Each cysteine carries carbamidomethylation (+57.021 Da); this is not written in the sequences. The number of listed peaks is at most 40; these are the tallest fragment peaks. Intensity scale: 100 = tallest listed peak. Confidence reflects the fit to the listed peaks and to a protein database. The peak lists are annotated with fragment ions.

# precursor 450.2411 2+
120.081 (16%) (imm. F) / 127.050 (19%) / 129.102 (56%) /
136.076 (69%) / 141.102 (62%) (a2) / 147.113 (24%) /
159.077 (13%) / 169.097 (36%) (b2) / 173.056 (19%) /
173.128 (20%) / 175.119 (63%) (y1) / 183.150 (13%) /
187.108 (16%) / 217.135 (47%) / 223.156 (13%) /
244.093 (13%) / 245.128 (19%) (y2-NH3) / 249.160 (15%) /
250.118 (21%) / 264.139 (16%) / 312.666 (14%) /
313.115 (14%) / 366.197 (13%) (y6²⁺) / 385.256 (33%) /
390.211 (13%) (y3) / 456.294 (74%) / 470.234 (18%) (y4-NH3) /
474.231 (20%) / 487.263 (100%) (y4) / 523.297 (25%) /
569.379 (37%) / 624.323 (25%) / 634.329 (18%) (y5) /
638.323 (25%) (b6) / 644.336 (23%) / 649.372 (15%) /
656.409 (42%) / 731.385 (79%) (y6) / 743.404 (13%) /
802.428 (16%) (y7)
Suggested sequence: PAPFPQSR (99%)
PTMs: none
Theoretical neutral mass: 898.4661 Da
Bonds covered: 7 of 7
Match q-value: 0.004
Peptide ends: one end was not made by the enzyme

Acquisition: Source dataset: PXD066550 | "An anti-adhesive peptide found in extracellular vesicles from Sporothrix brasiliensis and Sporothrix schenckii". This one is from Sporothrix sp. Digestion was done with trypsin. MS/MS on Orbitrap Exploris 480, fragmentation by HCD.